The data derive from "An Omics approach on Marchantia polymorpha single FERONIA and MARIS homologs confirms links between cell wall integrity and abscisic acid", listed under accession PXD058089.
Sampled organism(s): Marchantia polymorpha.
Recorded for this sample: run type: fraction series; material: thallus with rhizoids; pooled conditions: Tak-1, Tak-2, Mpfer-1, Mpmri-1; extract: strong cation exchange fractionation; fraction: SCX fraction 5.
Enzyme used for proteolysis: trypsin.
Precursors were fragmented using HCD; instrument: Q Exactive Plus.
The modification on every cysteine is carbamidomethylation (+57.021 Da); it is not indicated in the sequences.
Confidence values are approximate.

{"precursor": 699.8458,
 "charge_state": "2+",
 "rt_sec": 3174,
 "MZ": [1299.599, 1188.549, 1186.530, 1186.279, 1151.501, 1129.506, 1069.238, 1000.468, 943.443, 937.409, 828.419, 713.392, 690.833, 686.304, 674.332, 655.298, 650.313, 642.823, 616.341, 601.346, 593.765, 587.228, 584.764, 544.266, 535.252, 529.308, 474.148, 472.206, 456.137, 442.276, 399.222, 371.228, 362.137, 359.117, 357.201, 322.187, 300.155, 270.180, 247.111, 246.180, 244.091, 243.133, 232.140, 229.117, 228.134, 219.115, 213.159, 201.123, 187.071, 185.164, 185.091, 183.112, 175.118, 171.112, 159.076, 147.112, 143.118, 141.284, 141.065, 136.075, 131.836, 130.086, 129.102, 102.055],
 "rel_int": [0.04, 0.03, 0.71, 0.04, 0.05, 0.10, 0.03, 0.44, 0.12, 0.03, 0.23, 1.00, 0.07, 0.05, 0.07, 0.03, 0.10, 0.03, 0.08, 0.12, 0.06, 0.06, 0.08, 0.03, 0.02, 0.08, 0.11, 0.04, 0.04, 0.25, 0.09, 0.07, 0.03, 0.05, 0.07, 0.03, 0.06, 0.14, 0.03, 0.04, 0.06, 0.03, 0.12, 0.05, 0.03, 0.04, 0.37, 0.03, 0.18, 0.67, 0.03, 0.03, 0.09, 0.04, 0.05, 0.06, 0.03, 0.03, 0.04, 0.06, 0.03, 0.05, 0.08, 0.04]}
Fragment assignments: 102.055 immonium E | 143.118 LG-28 internal | 159.076 GE-28 internal | 171.112 LG internal | 175.118 y1 | 185.091 PS internal | 185.164 a2 | 187.071 GE internal | 213.159 b2 | 232.140 y2 | 244.091 GEG internal | 270.180 b3 | 300.155 LGE internal | 357.201 y7(2+) | 359.117 GEGD internal | 371.228 a4 | 399.222 b4 | 442.276 y4 | 529.308 y5 | 584.764 y12-18(2+) | 593.765 y12(2+) | 616.341 y6 | 650.313 y13(2+) | 686.304 b7 | 690.833 precursor-18(2+) | 713.392 y7 | 828.419 y8 | 943.443 y9 | 1000.468 y10 | 1129.506 y11 | 1186.530 y12
Top hit: VLGEGDDPSSPIGR [confident, 99%]
Mods: none
Precursor mass error: -1.2 ppm
Explained intensity: 79%
Bond coverage: 12 of 13
Precursor neutral mass: 1397.677 Da